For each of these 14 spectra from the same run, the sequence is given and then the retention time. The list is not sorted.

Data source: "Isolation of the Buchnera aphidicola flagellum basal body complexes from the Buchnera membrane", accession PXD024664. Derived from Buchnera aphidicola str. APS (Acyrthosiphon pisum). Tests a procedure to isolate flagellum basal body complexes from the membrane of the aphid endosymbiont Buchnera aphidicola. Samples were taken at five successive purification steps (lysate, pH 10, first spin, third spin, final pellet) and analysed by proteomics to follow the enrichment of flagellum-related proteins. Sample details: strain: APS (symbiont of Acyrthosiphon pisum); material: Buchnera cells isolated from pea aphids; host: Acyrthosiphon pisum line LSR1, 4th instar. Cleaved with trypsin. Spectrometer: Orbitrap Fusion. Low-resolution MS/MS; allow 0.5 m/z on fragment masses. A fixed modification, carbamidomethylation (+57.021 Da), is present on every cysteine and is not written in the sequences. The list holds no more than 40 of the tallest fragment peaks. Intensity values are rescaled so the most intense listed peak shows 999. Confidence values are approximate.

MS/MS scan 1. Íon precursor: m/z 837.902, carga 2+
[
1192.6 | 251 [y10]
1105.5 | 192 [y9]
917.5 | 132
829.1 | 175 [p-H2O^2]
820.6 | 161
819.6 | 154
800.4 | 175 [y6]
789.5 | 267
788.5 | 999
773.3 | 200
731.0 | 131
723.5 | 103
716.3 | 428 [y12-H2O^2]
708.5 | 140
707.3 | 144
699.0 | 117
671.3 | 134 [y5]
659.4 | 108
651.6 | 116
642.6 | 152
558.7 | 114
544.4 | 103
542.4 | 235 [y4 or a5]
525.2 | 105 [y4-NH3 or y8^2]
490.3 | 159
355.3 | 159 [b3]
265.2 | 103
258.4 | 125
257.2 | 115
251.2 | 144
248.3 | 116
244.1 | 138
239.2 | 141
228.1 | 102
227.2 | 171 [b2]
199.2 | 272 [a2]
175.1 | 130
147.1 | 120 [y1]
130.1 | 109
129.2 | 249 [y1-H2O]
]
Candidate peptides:
#1 LLQQSGTFEEHEEK [confident]
Eluted at 18.1 min

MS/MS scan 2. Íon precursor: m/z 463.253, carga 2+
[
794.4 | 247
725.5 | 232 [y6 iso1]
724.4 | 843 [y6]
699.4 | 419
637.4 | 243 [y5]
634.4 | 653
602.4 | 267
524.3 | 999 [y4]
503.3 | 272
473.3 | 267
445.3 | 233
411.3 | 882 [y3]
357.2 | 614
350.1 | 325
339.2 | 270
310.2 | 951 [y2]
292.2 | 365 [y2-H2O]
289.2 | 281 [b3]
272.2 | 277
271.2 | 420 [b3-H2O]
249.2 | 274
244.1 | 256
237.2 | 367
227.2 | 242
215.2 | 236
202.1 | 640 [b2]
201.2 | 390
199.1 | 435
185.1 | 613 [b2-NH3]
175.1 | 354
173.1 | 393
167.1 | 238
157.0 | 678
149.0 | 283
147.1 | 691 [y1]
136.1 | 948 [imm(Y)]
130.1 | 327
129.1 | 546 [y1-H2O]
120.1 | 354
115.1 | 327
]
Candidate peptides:
#1 SNSLLTYK [confident]
Eluted at 22.0 min

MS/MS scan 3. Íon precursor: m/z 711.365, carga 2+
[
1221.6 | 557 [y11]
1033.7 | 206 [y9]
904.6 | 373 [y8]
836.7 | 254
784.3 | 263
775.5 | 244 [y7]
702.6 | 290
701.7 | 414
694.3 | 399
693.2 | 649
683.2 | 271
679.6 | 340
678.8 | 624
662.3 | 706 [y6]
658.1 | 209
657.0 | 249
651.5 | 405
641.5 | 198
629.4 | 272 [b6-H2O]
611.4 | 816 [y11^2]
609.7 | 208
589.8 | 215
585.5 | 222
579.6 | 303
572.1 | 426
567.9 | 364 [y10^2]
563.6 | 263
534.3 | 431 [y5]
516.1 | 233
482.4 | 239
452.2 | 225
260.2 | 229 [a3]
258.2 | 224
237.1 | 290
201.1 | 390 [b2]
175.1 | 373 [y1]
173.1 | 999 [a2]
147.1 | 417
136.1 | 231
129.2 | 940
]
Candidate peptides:
#1 SISTEEIKNTGSR [confident]
Eluted at 14.8 min

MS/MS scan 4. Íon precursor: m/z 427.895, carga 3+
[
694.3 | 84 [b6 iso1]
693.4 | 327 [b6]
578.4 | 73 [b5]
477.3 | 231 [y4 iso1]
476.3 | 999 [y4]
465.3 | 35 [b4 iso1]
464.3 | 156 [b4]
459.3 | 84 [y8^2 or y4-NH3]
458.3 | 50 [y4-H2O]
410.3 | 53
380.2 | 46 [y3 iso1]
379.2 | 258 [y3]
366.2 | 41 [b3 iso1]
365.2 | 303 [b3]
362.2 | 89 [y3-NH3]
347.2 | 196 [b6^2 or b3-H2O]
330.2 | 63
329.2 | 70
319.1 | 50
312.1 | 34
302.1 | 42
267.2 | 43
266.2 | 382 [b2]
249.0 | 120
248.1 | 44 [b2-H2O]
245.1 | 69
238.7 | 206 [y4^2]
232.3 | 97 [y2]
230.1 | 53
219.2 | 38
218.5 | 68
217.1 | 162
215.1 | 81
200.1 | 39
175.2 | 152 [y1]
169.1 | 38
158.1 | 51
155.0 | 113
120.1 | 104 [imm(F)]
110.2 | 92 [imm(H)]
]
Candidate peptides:
#1 HQVVNDLPFGR [confident]
Eluted at 25.5 min

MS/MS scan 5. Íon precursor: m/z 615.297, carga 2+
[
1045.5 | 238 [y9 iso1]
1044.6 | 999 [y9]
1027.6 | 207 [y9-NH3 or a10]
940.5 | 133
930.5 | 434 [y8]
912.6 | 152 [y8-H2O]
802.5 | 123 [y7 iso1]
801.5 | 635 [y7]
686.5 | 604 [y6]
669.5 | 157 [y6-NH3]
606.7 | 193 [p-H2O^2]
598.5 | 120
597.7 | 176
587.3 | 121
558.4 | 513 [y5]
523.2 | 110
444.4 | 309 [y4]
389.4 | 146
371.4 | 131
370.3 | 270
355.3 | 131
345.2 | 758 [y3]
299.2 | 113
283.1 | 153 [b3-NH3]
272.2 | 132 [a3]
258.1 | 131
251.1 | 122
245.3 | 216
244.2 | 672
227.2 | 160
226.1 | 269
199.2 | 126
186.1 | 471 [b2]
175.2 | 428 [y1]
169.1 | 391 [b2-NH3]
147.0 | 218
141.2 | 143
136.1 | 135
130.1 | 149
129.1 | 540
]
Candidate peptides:
#1 GQNEDQNVGIR [confident]
Eluted at 15.0 min

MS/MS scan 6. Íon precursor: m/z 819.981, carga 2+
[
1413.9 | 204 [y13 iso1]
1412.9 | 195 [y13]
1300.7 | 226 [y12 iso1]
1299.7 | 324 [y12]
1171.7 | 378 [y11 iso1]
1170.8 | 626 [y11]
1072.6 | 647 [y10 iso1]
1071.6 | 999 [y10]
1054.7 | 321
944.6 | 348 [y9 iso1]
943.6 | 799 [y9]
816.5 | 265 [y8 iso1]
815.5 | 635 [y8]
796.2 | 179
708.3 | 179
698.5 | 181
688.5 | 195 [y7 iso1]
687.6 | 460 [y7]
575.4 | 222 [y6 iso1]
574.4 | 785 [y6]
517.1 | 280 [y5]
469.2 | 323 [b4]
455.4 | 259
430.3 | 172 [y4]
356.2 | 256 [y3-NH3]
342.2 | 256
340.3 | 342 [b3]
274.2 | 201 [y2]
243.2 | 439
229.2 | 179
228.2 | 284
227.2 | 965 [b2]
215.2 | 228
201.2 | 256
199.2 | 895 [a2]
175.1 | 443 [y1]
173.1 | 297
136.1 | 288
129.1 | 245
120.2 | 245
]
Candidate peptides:
#1 LILEVQQQLGSGVVR [confident]
Eluted at 37.9 min

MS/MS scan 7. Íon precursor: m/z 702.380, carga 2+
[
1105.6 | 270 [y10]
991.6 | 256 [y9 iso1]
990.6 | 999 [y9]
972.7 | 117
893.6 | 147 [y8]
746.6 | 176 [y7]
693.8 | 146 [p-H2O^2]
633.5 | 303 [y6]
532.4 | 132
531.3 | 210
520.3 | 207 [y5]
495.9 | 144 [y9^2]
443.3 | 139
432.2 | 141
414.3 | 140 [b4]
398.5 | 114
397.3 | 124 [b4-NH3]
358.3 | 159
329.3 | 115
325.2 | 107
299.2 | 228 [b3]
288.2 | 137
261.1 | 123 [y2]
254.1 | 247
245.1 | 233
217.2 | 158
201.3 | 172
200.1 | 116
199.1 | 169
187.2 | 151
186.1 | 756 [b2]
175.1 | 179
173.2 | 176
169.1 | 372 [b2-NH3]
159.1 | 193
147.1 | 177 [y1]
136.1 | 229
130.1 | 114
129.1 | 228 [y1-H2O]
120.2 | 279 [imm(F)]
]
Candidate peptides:
#1 ANLDPFLITGTNK [confident]
Eluted at 39.0 min

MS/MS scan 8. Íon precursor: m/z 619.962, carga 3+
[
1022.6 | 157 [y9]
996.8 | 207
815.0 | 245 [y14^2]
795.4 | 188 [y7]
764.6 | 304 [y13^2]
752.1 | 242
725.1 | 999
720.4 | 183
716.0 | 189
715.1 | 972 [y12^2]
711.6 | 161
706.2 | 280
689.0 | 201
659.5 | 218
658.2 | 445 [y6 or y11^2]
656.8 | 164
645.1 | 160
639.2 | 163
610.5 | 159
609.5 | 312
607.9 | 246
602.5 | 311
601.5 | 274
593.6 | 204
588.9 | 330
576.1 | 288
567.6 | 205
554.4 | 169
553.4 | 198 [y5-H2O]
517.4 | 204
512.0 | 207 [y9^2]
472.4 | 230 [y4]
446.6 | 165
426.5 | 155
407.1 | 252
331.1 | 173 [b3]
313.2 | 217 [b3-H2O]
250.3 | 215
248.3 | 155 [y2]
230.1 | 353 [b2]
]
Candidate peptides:
#1 DNTVNYELNHSVSHTK [confident]
Eluted at 17.6 min

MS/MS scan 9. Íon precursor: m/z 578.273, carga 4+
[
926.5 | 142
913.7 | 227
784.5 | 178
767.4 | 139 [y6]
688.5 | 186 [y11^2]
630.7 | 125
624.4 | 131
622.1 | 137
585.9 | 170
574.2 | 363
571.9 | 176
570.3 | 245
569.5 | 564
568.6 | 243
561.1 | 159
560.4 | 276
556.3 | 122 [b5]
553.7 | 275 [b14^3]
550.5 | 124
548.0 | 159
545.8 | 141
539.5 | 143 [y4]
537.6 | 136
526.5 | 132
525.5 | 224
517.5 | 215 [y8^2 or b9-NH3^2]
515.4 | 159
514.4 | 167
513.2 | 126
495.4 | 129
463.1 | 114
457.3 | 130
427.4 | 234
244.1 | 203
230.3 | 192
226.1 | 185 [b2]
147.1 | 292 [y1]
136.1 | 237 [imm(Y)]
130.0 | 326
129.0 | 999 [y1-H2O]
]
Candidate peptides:
#1 [-17.0265]-QNNTDKNHDINHEDLYTKK [confident]
Eluted at 13.3 min

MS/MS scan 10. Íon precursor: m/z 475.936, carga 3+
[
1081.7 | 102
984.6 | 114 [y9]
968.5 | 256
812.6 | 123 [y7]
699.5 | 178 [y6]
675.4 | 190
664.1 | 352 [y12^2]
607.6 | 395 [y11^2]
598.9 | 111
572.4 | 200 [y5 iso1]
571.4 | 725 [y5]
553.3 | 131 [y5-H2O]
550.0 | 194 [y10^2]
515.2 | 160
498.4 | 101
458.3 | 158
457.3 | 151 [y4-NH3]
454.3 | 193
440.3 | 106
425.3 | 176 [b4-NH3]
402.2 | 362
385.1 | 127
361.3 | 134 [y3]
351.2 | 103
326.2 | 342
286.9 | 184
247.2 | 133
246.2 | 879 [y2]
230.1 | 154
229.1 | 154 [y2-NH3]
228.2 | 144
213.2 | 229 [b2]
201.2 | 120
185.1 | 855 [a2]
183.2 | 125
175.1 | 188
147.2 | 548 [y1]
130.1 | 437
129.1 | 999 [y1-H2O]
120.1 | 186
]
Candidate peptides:
#1 VLDNGDIKPLDVK [confident]
Eluted at 25.2 min

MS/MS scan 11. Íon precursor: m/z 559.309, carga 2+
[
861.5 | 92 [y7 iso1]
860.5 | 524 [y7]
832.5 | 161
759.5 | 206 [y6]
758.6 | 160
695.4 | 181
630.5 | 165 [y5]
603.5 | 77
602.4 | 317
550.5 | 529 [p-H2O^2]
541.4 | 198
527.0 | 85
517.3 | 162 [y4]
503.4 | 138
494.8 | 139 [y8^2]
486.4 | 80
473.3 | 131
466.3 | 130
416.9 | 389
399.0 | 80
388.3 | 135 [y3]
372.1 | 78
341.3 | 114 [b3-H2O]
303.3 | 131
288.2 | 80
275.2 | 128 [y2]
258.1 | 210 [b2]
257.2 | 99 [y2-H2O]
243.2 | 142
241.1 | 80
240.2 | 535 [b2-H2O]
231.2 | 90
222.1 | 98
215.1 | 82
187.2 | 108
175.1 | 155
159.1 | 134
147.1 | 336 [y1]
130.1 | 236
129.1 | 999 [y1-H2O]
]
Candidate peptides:
#1 EKTELELQK [confident]
Eluted at 14.3 min

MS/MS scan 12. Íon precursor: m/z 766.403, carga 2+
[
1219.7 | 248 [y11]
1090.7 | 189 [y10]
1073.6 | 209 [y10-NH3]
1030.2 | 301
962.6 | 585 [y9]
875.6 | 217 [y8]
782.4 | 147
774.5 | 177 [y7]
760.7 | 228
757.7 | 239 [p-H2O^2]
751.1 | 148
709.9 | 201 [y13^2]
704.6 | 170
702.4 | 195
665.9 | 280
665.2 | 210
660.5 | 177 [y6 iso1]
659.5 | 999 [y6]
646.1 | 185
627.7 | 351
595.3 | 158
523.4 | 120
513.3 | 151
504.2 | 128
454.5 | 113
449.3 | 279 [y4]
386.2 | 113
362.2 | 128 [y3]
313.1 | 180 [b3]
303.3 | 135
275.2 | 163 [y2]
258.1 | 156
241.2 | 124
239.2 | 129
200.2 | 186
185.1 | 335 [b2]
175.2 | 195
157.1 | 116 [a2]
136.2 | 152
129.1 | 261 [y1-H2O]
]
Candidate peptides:
#1 IAQEQSTDPISSKK [confident]
Eluted at 13.0 min

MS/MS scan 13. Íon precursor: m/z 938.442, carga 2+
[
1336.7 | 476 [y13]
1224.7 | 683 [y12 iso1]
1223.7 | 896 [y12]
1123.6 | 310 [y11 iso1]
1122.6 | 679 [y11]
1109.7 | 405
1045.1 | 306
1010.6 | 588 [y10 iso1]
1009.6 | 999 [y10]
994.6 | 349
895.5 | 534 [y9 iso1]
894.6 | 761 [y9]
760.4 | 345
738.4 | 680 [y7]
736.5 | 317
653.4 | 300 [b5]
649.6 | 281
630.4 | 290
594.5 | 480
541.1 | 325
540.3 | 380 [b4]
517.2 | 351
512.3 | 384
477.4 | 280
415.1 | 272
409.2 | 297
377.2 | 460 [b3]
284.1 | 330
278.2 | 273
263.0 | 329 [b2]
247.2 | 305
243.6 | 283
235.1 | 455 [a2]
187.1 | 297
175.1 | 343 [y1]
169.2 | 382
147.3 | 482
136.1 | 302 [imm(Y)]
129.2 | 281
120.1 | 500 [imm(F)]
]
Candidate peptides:
#1 MMNYLTIDGVFGNSASR [confident]
Eluted at 46.7 min

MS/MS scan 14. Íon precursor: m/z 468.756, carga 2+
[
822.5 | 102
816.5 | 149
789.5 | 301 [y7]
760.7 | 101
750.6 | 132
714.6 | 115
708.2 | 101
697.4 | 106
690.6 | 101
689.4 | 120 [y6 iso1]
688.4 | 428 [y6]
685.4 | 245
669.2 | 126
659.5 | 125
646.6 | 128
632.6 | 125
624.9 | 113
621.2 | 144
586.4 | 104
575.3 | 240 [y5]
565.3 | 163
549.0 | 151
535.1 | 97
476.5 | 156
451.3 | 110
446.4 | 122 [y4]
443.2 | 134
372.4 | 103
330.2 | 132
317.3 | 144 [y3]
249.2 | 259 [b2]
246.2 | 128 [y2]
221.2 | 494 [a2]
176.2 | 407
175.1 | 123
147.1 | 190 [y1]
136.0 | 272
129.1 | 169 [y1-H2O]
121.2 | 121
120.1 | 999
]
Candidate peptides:
#1 FTIEEAVK [confident]
Eluted at 26.7 min